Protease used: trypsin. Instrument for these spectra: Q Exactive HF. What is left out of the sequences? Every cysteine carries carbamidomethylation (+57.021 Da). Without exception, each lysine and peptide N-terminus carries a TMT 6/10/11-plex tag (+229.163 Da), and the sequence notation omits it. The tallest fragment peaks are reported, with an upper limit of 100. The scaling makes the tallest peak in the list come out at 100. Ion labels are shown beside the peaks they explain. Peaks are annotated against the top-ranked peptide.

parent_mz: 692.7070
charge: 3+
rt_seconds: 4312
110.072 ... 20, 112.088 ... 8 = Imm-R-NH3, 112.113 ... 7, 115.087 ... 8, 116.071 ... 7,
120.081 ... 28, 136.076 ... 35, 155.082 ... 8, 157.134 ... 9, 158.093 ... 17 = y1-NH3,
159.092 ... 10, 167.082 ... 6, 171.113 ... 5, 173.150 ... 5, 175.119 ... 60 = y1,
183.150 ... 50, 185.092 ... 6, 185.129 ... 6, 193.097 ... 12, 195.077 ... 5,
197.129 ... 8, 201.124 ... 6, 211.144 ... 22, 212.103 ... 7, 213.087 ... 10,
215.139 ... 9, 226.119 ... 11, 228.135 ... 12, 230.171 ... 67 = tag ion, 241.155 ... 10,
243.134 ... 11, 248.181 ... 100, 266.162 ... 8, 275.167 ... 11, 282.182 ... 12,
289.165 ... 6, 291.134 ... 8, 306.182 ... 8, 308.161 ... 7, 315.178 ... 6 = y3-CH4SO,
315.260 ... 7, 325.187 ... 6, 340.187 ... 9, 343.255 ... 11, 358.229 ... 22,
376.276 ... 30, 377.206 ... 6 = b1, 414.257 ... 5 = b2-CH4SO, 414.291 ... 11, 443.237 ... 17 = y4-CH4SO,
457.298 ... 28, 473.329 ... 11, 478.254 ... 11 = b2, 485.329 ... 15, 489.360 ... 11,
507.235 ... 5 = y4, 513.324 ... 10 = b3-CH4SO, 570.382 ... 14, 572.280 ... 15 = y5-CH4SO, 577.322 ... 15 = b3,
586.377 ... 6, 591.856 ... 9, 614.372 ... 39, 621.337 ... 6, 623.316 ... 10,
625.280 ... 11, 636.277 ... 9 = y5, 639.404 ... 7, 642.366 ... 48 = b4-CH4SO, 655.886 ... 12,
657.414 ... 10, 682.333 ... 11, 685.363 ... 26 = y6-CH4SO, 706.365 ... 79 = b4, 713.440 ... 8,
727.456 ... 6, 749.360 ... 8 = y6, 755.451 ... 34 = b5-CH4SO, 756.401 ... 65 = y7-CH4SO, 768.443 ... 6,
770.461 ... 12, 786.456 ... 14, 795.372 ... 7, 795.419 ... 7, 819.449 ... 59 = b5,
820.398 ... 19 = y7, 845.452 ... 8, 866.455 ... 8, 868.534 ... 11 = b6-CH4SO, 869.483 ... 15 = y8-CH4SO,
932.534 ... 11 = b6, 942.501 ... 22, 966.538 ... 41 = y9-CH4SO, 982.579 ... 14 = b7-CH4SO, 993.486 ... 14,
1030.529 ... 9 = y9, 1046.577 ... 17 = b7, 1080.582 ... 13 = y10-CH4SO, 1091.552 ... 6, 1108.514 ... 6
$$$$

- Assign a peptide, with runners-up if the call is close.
  * M[Oxidation]TVELINPIAIEQGM[Oxidation]R, firm, 99%

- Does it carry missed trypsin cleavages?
  There are none.

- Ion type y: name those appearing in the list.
  y1, y4, y5, y6, y7 and y9.